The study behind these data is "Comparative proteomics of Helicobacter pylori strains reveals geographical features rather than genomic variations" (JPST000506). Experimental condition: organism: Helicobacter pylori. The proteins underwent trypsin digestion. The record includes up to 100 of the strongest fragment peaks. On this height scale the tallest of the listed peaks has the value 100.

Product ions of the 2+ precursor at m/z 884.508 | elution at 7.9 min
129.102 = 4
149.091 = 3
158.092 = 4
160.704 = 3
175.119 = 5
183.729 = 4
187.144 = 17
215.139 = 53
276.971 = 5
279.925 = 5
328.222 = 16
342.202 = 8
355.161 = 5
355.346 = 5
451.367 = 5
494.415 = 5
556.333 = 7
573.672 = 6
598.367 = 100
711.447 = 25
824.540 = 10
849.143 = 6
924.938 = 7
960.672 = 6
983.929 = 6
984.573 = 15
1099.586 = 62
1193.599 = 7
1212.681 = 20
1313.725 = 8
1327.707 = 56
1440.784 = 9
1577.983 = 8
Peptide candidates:
1. TLLLDIDC[Carbamidomethyl]IIPNIVR (confidence 0.99)
Matched intensity: 81%
Bond coverage: 10 of 14
Protein match: 5'-3' exonuclease (RGC63_04465, A0AAW9KC13)
Position in protein: 5-19
Organism: Helicobacter pylori
Measured neutral mass: 1767.001 Da
Residues the ladder does not order: T1-L2, P11-V14
Assigned peaks:
ion	m/z
y1-NH3	158.092
y1	175.119
a2	187.144
b2	215.139
b3	328.222
internal LLD	342.202
b5	556.333
y5	598.367
y6	711.447
y7	824.540
y8	984.573
y9	1099.586
y10	1212.681
y11	1327.707
y12	1440.784